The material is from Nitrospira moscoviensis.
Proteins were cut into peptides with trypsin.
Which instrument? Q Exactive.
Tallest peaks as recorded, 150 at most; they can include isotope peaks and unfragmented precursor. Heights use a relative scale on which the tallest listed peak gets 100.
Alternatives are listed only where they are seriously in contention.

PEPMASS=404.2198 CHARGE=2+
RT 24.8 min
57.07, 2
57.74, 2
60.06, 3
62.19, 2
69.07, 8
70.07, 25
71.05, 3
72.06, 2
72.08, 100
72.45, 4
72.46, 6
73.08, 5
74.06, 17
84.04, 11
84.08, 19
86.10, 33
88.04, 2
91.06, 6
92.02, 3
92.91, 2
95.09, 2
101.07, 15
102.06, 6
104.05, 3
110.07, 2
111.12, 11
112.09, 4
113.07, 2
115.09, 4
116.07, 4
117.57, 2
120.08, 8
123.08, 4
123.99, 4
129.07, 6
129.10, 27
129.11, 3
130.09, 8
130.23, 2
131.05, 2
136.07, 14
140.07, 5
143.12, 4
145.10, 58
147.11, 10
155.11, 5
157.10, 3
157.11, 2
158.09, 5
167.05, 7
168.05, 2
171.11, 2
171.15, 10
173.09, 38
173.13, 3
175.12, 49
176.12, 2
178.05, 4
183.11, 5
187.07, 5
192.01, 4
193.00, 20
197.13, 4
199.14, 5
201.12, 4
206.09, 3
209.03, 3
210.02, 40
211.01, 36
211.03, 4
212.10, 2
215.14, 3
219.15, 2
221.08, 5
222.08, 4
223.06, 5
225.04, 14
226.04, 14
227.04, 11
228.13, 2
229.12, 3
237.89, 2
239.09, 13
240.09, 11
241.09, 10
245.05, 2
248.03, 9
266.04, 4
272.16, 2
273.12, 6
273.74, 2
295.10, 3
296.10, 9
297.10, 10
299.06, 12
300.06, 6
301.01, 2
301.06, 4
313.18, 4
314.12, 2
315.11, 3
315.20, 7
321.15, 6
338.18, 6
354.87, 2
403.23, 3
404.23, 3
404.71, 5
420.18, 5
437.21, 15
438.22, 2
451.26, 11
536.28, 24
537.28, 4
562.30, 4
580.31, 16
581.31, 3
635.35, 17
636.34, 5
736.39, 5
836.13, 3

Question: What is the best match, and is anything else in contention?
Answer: AGVEIYR
Assignment confidence: firm, 99%

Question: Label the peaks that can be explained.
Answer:
- V immonium, 72.08
- V immonium+i, 73.08
- E-18 immonium, 84.04
- L/I immonium, 86.10
- a2, 101.07
- E immonium, 102.06
- R-17 immonium, 112.09
- b2, 129.07
- Y immonium, 136.07
- y1-18, 157.11
- y1-17, 158.09
- y1, 175.12
- y1+i, 176.12
- b3, 228.13
- y2-17, 321.15
- y2, 338.18
- y3, 451.26
- y4-18, 562.30
- y4, 580.31
- y4+i, 581.31
- y6, 736.39

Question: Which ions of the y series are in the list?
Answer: y1, y2, y3, y4 and y6.

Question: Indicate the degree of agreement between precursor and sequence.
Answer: theoretical_mz=404.2216; error=-4.5 ppm.

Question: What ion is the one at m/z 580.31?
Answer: The annotation at m/z 580.31 is y4, which stands for the last 4 residues (EIYR), charge 1+.